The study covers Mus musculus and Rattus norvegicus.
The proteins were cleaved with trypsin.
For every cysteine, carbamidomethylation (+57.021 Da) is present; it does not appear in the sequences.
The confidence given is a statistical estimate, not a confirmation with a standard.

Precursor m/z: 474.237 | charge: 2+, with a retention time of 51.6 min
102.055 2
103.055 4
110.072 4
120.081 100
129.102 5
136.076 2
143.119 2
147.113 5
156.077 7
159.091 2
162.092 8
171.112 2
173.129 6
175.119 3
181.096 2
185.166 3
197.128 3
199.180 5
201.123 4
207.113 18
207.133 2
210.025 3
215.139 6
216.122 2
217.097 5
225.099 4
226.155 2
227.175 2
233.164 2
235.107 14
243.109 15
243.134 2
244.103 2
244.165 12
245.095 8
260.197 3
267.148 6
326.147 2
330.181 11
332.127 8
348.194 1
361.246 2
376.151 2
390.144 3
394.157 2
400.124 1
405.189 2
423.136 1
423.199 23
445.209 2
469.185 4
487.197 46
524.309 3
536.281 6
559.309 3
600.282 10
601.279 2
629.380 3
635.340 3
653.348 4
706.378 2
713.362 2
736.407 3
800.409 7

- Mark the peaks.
  156.077 y1 +H | 243.109 y2 +S | 390.144 y3 +M(+15.99) | 487.197 y4 +P | 244.103 y4^2 | 600.282 y5 +L | 713.362 y6 +I | 800.409 y7 +S | 235.107 b2 +FS | 348.194 b3 +I | 225.099 y2-H2O | 326.147 y3-CH4SO | 423.199 y4-CH4SO | 469.185 y4-H2O | 536.281 y5-CH4SO | 217.097 b2-H2O | 330.181 b3-H2O | 207.113 a2 | 173.129 internal-SI-CO | 199.180 internal-IL-CO | 201.123 internal-SI | 227.175 internal-IL | 245.095 internal-PM(+15.99) | 332.127 internal-PM(+15.99)S | 445.209 internal-LPM(+15.99)S | 110.072 immonium H | 120.081 immonium F

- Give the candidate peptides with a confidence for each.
  FSILPM(+15.99)SH
Estimated probability: 0.98

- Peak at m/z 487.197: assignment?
  m/z 487.197 is due to y4, that is, the last 4 residues (PMSH), charge 1+.

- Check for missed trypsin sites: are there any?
  No missed cleavages.

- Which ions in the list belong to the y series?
  y1, y2, y3, y4, y5, y6 and y7.